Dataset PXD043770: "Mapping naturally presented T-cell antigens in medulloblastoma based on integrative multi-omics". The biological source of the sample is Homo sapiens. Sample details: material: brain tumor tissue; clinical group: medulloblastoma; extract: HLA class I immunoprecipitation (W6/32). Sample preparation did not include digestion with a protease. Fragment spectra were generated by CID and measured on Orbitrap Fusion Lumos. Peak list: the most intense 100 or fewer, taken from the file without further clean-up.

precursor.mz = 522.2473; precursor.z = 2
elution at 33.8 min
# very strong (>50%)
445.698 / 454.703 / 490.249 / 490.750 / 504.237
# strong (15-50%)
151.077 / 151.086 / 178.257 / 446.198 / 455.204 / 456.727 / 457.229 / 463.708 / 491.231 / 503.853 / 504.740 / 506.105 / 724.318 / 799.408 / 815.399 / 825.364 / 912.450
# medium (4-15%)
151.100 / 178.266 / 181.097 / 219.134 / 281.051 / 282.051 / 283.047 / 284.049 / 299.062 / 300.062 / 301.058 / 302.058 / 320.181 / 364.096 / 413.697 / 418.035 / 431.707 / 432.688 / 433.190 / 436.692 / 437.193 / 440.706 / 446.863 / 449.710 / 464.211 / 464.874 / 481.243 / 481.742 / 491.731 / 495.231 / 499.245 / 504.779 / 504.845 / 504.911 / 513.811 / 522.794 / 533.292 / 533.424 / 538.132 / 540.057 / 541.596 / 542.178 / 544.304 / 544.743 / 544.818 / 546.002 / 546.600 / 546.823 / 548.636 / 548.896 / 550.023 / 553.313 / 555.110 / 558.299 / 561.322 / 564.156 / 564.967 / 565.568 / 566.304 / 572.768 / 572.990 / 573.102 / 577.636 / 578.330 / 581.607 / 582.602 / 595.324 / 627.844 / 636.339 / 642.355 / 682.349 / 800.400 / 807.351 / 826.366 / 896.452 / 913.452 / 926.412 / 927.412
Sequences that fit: {"MPYKGM(ox)TTV": "probable", "M(ox)PYKGMTTV": "outside chance"}
Modified residues: oxidation on M6
Chemical formula: C45H74N10O14S2
Theoretical neutral mass: 1042.4827 Da
Precursor mass error: -2.6 ppm
Bond coverage: 5 of 8
Neutral mass: 1042.480 Da
Order not shown by the fragments: Y3-M6
What each peak is, assuming the first: y2 = 219.134; y3 = 320.181; b8-H2O 2+ = 454.703; b8-H2O 2+ isotope = 455.204; y8 2+ = 456.727; y8 2+ isotope = 457.229; b8 2+ = 463.708; b8 2+ isotope = 464.211; precursor-CH4SO 2+ = 490.249; precursor-CH4SO 2+ isotope = 490.750; b6 = 724.318; b7-H2O = 807.351; y7 = 815.399; b7 = 825.364; b7 isotope = 826.366; y8 = 912.450; y8 isotope = 913.452; b8 = 926.412; b8 isotope = 927.412